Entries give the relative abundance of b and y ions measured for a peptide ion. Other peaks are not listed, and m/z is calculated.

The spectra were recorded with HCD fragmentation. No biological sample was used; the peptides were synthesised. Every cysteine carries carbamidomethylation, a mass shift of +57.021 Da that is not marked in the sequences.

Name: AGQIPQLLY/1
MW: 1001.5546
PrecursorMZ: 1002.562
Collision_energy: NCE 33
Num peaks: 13
129.066 12 b2
182.081 5 y1
257.124 90 b3
295.165 3 y2
370.208 26 b4
408.249 6 y3
467.261 6 b5
536.308 4 y4
595.320 32 b6
633.361 100 y5
708.404 28 b7
746.445 6 y6
821.488 11 b8

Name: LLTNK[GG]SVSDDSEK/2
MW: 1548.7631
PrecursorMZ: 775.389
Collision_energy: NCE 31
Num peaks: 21
147.113 11 y1
227.175 34 b2
276.155 3 y2
328.223 10 b3
363.187 17 y3
442.266 3 b4
478.214 17 y4
554.759 13 y9++
593.241 14 y5
611.781 22 y10++
662.305 57 y11++
680.273 50 y6
684.404 11 b5
718.847 23 y12++
771.436 3 b6
779.342 29 y7
866.374 100 y8
870.504 5 b7
1108.512 29 y9
1222.555 22 y10
1323.602 38 y11

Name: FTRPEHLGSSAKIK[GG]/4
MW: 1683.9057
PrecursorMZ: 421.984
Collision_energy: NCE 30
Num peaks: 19
249.123 3 b2
261.156 10 y1
374.240 3 y2
384.693 100 b6++
405.224 11 b3
441.235 32 b7++
469.746 30 b8++
475.593 17 b13+++
513.262 21 b9++
556.778 22 b10++
592.296 13 b11++
631.320 51 b5
656.344 29 b12++
712.886 16 b13++
747.436 37 y6
768.379 80 b6
881.463 5 b7
938.484 3 b8
1183.585 5 b11

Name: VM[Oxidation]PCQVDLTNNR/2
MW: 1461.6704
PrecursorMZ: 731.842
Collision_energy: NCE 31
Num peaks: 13
175.119 4 y1
247.111 19 b2
289.162 1 y2
403.205 4 y3
504.252 11 y4
560.264 7 y9++
608.791 74 y10++
617.337 22 y5
682.308 3 y11++
831.432 22 y7
959.490 26 y8
1119.521 10 y9
1216.574 100 y10

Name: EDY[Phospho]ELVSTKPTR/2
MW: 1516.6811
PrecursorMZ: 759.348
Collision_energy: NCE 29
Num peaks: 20
175.119 5 y1
245.077 3 b2
276.167 1 y2
373.219 41 y3
394.735 1 y7++
451.277 4 y8++
488.106 11 b3
501.314 14 y4
515.798 2 y9++
602.362 16 y5
617.149 21 b4
637.313 6 y10++
689.394 100 y6
694.826 3 y11++
730.233 14 b5
788.462 45 y7
829.302 5 b6
901.547 18 y8
1030.589 7 y9
1273.619 2 y10

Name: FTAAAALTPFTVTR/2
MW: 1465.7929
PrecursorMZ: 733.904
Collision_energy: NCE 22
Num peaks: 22
175.119 2 y1
249.123 8 b2
276.167 3 y2
320.160 11 b3
375.235 2 y3
391.198 23 b4
462.235 27 b5
476.283 2 y4
533.272 32 b6
538.809 1 y10++
574.327 1 y11++
609.846 6 y12++
623.351 1 y5
646.356 31 b7
720.404 90 y6
747.404 19 b8
821.452 100 y7
934.536 70 y8
1005.573 65 y9
1076.610 40 y10
1147.647 15 y11
1218.684 11 y12

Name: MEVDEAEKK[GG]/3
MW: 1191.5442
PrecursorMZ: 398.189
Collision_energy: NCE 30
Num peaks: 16
261.090 100 b2
261.156 3 y1
295.169 2 y4++
360.159 13 b3
389.251 47 y2
417.204 3 y6++
466.738 3 y7++
475.186 28 b4
518.293 31 y3
531.259 2 y8++
589.330 42 y4
604.228 10 b5
675.265 2 b6
718.373 23 y5
833.400 47 y6
932.468 2 y7